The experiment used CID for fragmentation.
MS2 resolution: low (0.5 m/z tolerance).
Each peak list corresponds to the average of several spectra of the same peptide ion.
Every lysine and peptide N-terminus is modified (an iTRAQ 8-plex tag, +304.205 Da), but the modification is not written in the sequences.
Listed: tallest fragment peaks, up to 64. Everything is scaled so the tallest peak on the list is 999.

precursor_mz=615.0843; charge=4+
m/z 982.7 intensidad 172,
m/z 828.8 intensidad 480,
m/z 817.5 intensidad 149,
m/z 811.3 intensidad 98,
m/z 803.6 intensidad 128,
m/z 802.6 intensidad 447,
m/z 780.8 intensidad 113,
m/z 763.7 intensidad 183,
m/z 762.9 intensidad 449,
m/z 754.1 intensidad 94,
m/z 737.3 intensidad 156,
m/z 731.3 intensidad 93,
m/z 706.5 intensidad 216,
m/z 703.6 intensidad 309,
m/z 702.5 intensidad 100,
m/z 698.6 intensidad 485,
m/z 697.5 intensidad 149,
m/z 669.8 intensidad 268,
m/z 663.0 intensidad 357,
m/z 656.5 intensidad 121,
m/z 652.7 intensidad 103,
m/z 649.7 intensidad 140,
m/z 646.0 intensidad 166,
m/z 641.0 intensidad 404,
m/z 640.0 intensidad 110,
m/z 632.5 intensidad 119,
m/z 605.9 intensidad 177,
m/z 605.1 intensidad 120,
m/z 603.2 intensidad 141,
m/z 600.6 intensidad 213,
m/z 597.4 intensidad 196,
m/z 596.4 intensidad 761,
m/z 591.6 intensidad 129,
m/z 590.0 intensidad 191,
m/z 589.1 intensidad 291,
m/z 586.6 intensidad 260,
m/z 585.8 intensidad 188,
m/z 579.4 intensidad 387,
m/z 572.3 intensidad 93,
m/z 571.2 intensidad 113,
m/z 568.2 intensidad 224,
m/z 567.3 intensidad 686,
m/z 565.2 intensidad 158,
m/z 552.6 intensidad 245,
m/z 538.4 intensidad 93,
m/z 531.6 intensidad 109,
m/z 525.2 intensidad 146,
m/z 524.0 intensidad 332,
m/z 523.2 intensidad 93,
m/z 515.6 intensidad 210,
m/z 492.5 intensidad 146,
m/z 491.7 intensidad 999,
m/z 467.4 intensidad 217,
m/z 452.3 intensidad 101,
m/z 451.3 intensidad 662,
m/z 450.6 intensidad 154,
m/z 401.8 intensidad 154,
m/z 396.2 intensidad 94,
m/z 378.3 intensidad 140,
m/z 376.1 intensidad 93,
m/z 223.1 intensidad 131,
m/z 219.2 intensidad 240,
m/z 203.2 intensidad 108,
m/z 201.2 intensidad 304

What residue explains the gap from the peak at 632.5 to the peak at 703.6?
They sit 71.1 apart, and that matches alanine (A) (residue mass 71.0).

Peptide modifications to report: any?
Nope.

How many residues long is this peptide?
It has 17 residues.

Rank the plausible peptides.
DVLAVMEDFSPEQLGAK (prob. 99%)

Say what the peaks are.
451.3  y1
452.3  y1 iso1
524.0  y7++
567.3  y8++
579.4  y3
632.5  b3
641.0  y9++
663.0  b9++
698.6  y10++
703.6  b4
706.5  b10++
762.9  y11++
802.6  b5
803.6  b5 iso1
828.8  y12++

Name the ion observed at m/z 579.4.
m/z 579.4 is due to y3, that is, the last 3 residues (GAK), charge 1+.

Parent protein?
Glycine--tRNA ligase, mitochondrial 1 (At1g29880, O23627), residues 238 to 254.

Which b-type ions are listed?
b3, b4, b5, b9 and b10.